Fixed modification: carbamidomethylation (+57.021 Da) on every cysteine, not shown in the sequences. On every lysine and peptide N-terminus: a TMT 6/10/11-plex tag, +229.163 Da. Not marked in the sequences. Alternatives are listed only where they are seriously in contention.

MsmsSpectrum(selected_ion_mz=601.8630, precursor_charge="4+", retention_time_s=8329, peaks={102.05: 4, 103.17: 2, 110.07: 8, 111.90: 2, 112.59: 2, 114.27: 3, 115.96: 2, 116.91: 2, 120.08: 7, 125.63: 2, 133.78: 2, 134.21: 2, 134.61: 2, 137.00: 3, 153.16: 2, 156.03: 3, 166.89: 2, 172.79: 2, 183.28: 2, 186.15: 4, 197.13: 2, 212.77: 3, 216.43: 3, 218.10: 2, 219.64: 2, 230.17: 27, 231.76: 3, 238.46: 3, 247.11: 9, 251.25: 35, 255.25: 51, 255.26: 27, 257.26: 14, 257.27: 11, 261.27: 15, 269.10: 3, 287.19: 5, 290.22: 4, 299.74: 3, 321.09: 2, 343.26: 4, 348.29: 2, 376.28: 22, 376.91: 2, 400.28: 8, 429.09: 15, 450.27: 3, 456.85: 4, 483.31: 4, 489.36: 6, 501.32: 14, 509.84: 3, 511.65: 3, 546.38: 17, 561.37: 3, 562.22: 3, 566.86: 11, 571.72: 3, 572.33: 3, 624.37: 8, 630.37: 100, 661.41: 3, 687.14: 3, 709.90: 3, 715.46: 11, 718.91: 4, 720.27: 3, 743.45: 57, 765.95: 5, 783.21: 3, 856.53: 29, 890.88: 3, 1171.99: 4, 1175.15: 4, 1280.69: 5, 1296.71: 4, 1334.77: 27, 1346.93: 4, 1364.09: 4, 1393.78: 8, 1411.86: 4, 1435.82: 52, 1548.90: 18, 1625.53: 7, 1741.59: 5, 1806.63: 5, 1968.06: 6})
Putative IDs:
1. GITELLLTSDNKDGLK (prob. 99%)
Mods: only the fixed ones
Elemental formula: C98[13C]12H189N22[15N]3O33
Neutral mass: 2403.423 Da
Residues the ladder does not order: none
What each peak is: immonium E at 102.05 | cleaved tag at 230.17 | b1 at 287.19 | y1 at 376.28 | b2 at 400.28 | b3-H2O at 483.31 | y2 at 489.36 | b3 at 501.32 | y5²⁺ at 509.84 | y3 at 546.38 | y6²⁺ at 566.86 | y7²⁺ at 624.37 | b4 at 630.37 | y4 at 661.41 | y9-NH3²⁺ at 709.90 | a5 at 715.46 | b5 at 743.45 | y10-H2O²⁺ at 765.95 | b6 at 856.53 | y8 at 1334.77 | y9 at 1435.82 | y10 at 1548.90

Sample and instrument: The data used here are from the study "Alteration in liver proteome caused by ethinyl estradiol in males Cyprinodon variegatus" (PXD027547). This one is from Cyprinodon variegatus. Sample details: run type: fraction series; material: liver; sex: male; TMT mix: 5 ethinyl estradiol 100 ng/L pools and 5 solvent control (DMSO) pools; time: 7 days exposure. Proteins were cut into peptides with trypsin. Data acquired on LTQ Orbitrap Elite.